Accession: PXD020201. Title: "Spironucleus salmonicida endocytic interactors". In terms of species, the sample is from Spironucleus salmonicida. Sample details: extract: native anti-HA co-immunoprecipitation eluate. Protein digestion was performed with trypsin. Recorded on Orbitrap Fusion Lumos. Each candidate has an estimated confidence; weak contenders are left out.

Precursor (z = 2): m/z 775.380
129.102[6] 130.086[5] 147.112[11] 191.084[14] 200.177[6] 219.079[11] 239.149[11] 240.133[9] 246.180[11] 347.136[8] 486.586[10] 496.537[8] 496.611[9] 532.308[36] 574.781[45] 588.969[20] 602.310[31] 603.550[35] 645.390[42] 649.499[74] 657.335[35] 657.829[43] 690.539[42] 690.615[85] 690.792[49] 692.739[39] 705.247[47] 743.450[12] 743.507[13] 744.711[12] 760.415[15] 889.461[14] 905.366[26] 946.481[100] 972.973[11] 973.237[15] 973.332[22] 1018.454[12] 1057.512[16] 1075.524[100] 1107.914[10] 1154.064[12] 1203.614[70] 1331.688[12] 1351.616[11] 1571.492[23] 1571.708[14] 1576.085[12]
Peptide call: SMQKEGEDISQAVK
ID confidence: high
Other candidates: n/a
Modifications: none; Formula: C63H108N18O25S
Interpreted peaks: 147.112 = y1; 246.180 = y2; 532.308 = y5; 645.390 = y6; 760.415 = y7; 889.461 = y8; 946.481 = y9; 1075.524 = y10; 1203.614 = y11; 602.310 = y11++; 1331.688 = y12; 219.079 = b2; 347.136 = b3; 905.366 = b8; 1018.454 = b9; 129.102 = y1-H2O; 130.086 = y1-NH3; 1057.512 = y10-H2O; 657.335 = y12-H2O++; 657.829 = y12-NH3++; 191.084 = a2